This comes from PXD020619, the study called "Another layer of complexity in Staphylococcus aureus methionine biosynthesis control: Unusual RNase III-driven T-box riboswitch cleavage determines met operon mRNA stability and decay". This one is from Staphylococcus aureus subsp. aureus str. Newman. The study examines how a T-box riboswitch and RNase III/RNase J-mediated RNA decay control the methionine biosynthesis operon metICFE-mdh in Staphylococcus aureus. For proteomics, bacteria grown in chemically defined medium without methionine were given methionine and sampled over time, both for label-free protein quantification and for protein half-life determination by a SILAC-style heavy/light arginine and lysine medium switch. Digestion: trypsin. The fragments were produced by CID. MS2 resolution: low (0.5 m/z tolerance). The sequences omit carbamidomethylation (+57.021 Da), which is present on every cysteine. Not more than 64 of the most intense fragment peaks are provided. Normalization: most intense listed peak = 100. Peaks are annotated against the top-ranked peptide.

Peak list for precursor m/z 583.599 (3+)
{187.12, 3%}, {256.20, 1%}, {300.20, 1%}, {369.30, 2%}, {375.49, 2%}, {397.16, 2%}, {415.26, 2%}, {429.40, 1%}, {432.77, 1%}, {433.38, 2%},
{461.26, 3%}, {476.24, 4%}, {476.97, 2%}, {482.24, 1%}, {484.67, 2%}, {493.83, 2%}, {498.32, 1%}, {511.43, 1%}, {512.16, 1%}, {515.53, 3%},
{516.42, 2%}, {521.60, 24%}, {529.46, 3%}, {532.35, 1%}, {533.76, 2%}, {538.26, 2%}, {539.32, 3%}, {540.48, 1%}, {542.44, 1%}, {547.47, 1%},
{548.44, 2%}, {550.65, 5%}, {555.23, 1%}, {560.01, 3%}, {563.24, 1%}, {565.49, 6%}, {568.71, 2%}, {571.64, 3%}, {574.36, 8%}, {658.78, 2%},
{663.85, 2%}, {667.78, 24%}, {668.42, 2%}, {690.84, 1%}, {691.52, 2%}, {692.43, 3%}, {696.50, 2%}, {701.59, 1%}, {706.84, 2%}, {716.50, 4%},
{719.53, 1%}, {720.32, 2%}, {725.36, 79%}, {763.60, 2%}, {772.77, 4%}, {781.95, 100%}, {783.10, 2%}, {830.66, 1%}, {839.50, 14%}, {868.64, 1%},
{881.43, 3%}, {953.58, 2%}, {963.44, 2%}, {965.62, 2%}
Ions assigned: b2+ at 187.12; b4-H2O+ at 397.16; y4+ at 476.24; y14+++ at 521.60; b10++ at 529.46; y12++ at 667.78; y6+ at 692.43; y13-H2O++ at 716.50; y13++ at 725.36; y7+ at 763.60; y14++ at 781.95; y15++ at 839.50
Possible sequences:
1. ADIDYAHAEADTTYGK[Label:13C(6)15N(2)] (99%)
Modifications: a heavy SILAC label on K16 | Bonds covered: 7 of 15 | Source protein: Small ribosomal subunit protein uS3 (rpsC, A6QJ86) | Species: Staphylococcus aureus